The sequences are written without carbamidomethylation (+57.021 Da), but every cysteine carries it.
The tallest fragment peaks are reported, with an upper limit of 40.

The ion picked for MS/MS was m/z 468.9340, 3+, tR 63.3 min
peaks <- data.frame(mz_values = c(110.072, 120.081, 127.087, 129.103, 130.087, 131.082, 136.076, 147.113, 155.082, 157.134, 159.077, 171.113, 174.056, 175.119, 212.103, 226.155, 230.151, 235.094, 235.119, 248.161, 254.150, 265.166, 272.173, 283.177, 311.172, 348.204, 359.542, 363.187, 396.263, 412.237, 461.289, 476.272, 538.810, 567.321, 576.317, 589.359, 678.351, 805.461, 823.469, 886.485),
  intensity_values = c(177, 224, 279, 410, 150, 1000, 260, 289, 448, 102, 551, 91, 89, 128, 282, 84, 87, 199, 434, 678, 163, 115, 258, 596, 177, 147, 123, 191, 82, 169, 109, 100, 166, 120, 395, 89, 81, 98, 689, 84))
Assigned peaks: 110.072 [imm H], 127.087 [internal-GP-CO], 129.103 [y1-H2O+], 130.087 [y1-NH3+], 131.082 [a2+], 147.113 [y1+], 155.082 [internal-GP], 159.077 [b2+], 171.113 [internal-LG], 212.103 [internal-GPG], 230.151 [y2-H2O+], 235.119 [internal-PH], 248.161 [y2+], 254.150 [b3-H2O+], 311.172 [b4-H2O+], 348.204 [internal-PHI], 363.187 [y3+], 412.237 [y7++], 461.289 [internal-PHII], 476.272 [y4+], 538.810 [y10++], 567.321 [y11++], 576.317 [internal-PHIIN(+0.98)], 589.359 [y5+], 805.461 [y7-H2O+], 823.469 [y7+]
Assignment: SALGPGVPHIIN(+0.98)TK
Assignment confidence: 0.99
Modified residues: deamidation on N12
Chemical formula: C63H105N17O19
Calculated monoisotopic mass: 1403.7773 Da
Intensity explained: 76%
Backbone bonds with an ion: 9 of 13
Source protein: DNA-directed RNA polymerase I subunit RPA49 (POLR1E, Q9GZS1)
Species: Homo sapiens
Neutral mass: 1403.780 Da

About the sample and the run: The sample was sourced from Homo sapiens. Conditions of this sample: treatment: SP1 motif DNA; method: label-free; digestion: trypsin and LysC. Digested with trypsin. Ions fragmented via HCD.